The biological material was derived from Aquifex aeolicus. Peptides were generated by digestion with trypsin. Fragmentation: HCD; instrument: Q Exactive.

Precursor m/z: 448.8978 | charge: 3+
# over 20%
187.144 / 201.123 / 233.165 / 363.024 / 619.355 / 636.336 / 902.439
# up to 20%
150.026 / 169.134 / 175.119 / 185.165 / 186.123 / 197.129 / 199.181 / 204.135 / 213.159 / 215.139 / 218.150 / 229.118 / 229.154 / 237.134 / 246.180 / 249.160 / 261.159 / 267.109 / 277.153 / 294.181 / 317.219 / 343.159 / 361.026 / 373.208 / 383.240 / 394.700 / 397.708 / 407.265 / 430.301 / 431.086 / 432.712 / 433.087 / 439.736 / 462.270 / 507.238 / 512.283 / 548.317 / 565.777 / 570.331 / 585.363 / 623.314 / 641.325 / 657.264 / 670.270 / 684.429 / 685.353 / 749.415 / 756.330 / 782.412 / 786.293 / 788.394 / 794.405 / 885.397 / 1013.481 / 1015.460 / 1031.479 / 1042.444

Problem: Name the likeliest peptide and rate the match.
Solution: {"TIVENFEEHVK": 0.99}

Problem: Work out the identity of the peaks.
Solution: 246.180 y2, 383.240 y3, 512.283 y4, 641.325 y5, 788.394 y6, 394.700 y6^2+, 902.439 y7, 1031.479 y8, 565.777 y9^2+, 215.139 b2, 229.154 y2-NH3, 623.314 y5-H2O, 507.238 y8-H2O^2+, 197.129 b2-H2O, 187.144 a2, 343.159 internal VEN

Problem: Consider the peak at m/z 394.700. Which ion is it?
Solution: The identity of the m/z 394.700 peak is y6^2+: the last 6 residues (FEEHVK), charge 2+.

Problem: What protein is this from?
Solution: Metallo-beta-lactamase domain-containing protein (aq_990, O67114), residues 171 to 181.